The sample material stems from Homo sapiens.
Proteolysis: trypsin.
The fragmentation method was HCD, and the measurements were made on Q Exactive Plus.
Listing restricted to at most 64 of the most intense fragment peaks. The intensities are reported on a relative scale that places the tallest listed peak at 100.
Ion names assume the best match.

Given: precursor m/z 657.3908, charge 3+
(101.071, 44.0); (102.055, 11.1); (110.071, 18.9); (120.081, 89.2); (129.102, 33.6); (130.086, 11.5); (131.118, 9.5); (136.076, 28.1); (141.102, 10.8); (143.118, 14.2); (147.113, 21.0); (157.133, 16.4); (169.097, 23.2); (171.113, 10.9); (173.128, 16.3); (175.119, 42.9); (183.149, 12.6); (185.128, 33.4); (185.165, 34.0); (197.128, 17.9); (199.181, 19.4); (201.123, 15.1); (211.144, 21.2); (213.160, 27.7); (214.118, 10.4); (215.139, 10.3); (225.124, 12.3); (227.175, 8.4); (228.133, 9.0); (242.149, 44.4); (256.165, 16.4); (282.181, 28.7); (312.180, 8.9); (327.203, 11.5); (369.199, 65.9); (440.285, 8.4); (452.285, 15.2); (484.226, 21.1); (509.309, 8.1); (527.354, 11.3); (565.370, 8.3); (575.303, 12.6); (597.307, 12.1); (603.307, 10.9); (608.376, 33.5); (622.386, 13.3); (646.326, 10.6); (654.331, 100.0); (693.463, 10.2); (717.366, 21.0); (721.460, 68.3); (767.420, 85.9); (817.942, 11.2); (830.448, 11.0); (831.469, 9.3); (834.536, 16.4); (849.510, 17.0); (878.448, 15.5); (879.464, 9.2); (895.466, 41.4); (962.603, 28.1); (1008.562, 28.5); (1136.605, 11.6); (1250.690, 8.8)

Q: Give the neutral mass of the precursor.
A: Evaluating 3 × (m/z − 1.00728) gives 1969.151 Da.

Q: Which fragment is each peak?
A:
175.119: y1 +R
312.180: y2 +H
369.199: y3 +G
484.226: y4 +D
597.307: y5 +L
654.331: y6 +G
767.420: y7 +L
895.466: y8 +Q
1008.562: y9 +L
1136.605: y10 +Q
211.144: b2 +LP
282.181: b3 +A
452.285: b5 +LG
565.370: b6 +L
622.386: b7 +G
721.460: b8 +V
834.536: b9 +L
962.603: b10 +Q
878.448: y8-NH3
183.149: a2
693.463: a8
141.102: internal-PA-CO
143.118: internal-LG-CO
157.133: internal-AL-CO
169.097: internal-PA
171.113: internal-LG
185.128: internal-AL
185.165: internal-VL-CO
213.160: internal-VL
228.133: internal-GLG
242.149: internal-LQ
327.203: internal-GLGV
509.309: internal-PALGLG
101.071: immonium Q
110.071: immonium H

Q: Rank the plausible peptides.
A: LPALGLGVLQLQLGLDGHR
Probability correct: 98%

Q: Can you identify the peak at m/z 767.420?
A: m/z 767.420 is labelled y7, which refers to the last 7 residues (LGLDGHR), charge 1+.

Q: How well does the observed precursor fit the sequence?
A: Taking 657.3897 as the calculated m/z, the error equals +1.7 ppm.